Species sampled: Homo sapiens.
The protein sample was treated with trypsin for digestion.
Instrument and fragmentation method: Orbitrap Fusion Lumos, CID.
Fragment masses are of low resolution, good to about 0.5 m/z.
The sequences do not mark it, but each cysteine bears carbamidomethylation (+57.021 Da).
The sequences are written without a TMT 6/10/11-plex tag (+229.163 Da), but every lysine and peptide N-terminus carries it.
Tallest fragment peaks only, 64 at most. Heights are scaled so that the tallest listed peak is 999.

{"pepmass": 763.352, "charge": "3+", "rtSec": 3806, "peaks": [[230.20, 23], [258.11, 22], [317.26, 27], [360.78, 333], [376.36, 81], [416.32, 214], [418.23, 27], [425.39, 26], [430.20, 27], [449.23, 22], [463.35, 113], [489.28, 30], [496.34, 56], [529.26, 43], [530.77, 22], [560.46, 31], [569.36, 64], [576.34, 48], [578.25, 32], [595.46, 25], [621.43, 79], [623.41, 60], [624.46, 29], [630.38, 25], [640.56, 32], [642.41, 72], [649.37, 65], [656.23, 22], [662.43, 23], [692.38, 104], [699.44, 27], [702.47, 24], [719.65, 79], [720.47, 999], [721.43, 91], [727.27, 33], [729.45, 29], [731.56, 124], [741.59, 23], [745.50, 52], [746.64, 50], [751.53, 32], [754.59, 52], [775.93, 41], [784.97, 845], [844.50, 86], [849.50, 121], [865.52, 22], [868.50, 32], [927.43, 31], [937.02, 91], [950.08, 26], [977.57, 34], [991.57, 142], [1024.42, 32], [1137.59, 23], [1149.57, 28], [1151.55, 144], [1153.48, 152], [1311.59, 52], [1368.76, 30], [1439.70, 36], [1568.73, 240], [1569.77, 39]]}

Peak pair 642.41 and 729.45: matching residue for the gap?
A gap of 87.04 fits serine (S), residue mass 87.03.

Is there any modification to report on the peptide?
Negative.

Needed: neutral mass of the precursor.
The value is 2287.034 Da, the product of (m/z − 1.00728) and 3.

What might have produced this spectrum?
SVPESDFCCQEPCSK
Probability correct: 0.99
Other contenders: n/a

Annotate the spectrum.
- 317.26: b1
- 360.78: y4++
- 376.36: y1
- 416.32: b2
- 425.39: y5++
- 463.35: y2
- 489.28: y6++
- 569.36: y7++
- 576.34: b8++
- 623.41: y3
- 642.41: b4
- 649.37: y8++
- 702.47: y4-H2O
- 720.47: y4
- 721.43: y4 isotope
- 729.45: b5
- 775.93: b11-H2O++
- 784.97: b11++
- 844.50: b6
- 849.50: y5
- 937.02: y13++
- 977.57: y6
- 991.57: b7
- 1137.59: y7
- 1151.55: b8
- 1311.59: b9
- 1439.70: b10
- 1568.73: b11
- 1569.77: b11 isotope

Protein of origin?
NFX1-type zinc finger-containing protein 1 (ZNFX1, Q9P2E3), residues 1364 to 1378.

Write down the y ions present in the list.
y1, y2, y3, y4, y5, y6, y7, y8 and y13.

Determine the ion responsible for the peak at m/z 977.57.
m/z 977.57: y6, the last 6 residues (QEPCSK), charge 1+.